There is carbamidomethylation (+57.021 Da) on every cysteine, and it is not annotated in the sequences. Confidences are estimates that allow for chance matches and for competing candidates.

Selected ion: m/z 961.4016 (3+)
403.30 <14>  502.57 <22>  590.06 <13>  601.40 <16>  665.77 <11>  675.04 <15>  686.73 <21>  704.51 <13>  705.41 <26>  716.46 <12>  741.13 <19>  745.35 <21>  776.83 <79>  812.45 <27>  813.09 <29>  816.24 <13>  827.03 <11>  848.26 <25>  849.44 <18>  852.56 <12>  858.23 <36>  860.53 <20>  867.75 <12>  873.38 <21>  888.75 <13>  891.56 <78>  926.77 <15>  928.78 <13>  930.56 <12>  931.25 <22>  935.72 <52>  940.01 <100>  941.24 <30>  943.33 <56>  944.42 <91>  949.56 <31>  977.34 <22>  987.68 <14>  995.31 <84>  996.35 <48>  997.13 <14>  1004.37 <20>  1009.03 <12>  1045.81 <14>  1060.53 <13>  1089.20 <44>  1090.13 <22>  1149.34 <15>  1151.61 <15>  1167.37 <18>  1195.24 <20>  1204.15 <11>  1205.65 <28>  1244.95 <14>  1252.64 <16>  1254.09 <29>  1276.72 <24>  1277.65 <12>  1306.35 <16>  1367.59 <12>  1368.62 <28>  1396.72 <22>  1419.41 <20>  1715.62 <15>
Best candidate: TPTSGCDEFPCDNAYYLWDDVQTK, probability 90%
Modifications: only the fixed ones
Molecular formula: C125H176N30O45S2
Monoisotopic mass: 2881.1847 Da
Precursor mass error: -0.6 ppm
Explained intensity: 49%
Bond coverage: 12 of 23
Source protein: DNase1 protein (BN1708_009631, A0A0G4KJ10)
Residues: 120-143
Precursor neutral mass: 2881.183 Da
Residues the ladder does not order: T1-E8, P10-C11, D19-V21, Q22-T23
Annotated peaks: y6+ = 705.41; y7+ = 891.56; y8+ = 1004.37; y9+ = 1167.37; y13++ = 816.24; y15++ = 944.42; b8+ = 848.26; b9+ = 995.31; b11+ = 1252.64; b12+ = 1367.59; b13++ = 741.13; b14++ = 776.83; b15+ = 1715.62; b15++ = 858.23; b16++ = 940.01; b18++ = 1089.20; b21++ = 1254.09; b23++ = 1368.62; y7-H2O+ = 873.38; b9-H2O+ = 977.34; b21-H2O++ = 1244.95; b8+ isotope = 849.44

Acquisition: Species of origin: Verticillium longisporum. The study compares the secreted proteins (exoproteome) of the vascular plant pathogen Verticillium longisporum grown in different media, including non-plant media, pectin-rich simulated xylem medium and xylem sap extracted from Brassica napus. Pre-grown mycelium was shifted into each medium for four days, and supernatant proteins were analysed by gel-based label-free LC-MS/MS. The sample: strain: Vl43; material: culture supernatant (exoproteome); medium: simulated xylem medium; time: 4 days in test medium after 4 days pre-culture. The peptides come from proteins digested with trypsin. The instrument in this experiment was LTQ Orbitrap Velos; ions were fragmented by CID. The fragment scans are low resolution (about ±0.5 m/z).